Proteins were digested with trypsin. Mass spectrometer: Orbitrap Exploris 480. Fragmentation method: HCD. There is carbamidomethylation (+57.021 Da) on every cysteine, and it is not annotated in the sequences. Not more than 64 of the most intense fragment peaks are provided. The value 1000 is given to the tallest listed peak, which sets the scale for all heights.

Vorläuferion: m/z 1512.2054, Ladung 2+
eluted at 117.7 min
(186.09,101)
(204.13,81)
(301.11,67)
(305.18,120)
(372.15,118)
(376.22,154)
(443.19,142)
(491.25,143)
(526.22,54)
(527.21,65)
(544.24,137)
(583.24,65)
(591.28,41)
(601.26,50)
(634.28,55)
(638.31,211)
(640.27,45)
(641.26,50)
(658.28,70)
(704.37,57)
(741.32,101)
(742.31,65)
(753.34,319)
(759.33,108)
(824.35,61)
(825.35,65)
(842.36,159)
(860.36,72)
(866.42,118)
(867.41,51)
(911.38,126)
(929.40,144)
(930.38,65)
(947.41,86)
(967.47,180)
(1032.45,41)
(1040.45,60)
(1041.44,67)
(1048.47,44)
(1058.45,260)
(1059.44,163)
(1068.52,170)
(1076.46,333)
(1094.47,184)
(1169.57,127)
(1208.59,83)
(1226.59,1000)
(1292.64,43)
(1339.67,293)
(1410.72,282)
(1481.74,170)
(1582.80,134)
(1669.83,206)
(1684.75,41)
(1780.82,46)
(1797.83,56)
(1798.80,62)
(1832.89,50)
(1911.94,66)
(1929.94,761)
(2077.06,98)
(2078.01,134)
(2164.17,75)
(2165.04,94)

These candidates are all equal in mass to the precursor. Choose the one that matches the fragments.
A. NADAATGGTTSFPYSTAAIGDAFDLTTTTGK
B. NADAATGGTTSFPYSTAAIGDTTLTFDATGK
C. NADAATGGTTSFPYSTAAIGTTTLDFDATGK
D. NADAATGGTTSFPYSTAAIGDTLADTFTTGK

C

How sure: 99%
Labelled peaks:
  186.09 b2
  204.13 y2
  301.11 b3
  305.18 y3
  372.15 b4
  376.22 y4
  443.19 b5
  491.25 y5
  526.22 b6-H2O
  527.21 b6-NH3
  544.24 b6
  583.24 b7-H2O
  591.28 int(PYSTAA)
  601.26 b7
  638.31 y6
  640.27 b8-H2O
  641.26 b8-NH3
  658.28 b8
  741.32 b9-H2O
  753.34 y7
  759.33 b9
  842.36 b10-H2O
  860.36 b10
  866.42 y8
  929.40 b11-H2O
  930.38 b11-NH3
  947.41 b11
  967.47 y9
  1068.52 y10
  1076.46 b12-H2O
  1094.47 b12
  1169.57 y11
  1208.59 y12-H2O
  1226.59 y12
  1339.67 y13
  1410.72 y14
  1481.74 y15
  1582.80 y16
  1669.83 y17
  1684.75 b18
  1780.82 b19-NH3
  1797.83 b19
  1832.89 y18
  1911.94 y19-H2O
  1929.94 y19